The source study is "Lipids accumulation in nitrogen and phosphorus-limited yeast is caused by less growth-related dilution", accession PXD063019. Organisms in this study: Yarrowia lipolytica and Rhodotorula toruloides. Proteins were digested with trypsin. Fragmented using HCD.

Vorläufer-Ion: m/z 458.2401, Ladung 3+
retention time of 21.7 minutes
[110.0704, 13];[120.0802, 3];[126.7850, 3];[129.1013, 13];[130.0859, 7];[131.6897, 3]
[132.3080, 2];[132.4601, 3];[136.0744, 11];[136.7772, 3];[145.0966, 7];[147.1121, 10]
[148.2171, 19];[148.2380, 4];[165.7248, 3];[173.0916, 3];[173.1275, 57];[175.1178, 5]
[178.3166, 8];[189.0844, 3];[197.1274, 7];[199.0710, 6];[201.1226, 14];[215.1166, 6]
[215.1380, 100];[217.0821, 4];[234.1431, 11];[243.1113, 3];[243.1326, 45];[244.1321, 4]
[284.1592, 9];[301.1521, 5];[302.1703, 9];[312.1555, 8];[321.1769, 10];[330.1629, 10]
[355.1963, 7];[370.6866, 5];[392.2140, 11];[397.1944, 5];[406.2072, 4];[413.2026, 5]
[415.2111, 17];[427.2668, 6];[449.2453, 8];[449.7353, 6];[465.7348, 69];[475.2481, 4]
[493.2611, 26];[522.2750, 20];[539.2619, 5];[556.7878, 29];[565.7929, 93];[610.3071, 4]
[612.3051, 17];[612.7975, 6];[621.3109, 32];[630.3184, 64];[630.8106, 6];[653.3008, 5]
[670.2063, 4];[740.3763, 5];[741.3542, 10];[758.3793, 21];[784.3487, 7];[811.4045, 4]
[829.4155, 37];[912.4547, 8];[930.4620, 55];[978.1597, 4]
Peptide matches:
1. LESLTAQHTASSK (0.99)
Precursor mass error: -0.7 ppm
Intensity explained: 83%
Cleavages seen: 11 of 12
Protein: Uncharacterized protein (FGENESH: predicted gene_6.506, A0A0K3CFI2)
Protein's organism: Rhodotorula toruloides
Observed mass: 1371.698 Da
Residues whose order the peaks leave open: L1-E2
Annotation: {"110.0704": "H immonium", "129.1013": "y1-H2O", "130.0859": "y1-NH3", "145.0966": "TA-CO internal", "147.1121": "y1", "173.0916": "TA internal", "173.1275": "SL-CO internal", "199.0710": "ES-H2O internal", "201.1226": "SL internal", "215.1380": "a2", "217.0821": "ES internal", "234.1431": "y2", "243.1326": "b2", "301.1521": "TAQ internal", "302.1703": "a3", "312.1555": "b3-H2O", "321.1769": "y3", "330.1629": "b3", "370.6866": "y7-H2O++", "392.2140": "y4", "406.2072": "y8-H2O++", "415.2111": "y8++", "465.7348": "y9++", "475.2481": "y5-H2O", "493.2611": "y5", "522.2750": "y10++", "556.7878": "y11-H2O++", "565.7929": "y11++", "612.3051": "y6-H2O", "621.3109": "y12-H2O++", "630.3184": "y6", "740.3763": "y7-H2O", "741.3542": "y7-NH3", "758.3793": "y7", "811.4045": "y8-H2O", "829.4155": "y8", "912.4547": "y9-H2O", "930.4620": "y9"}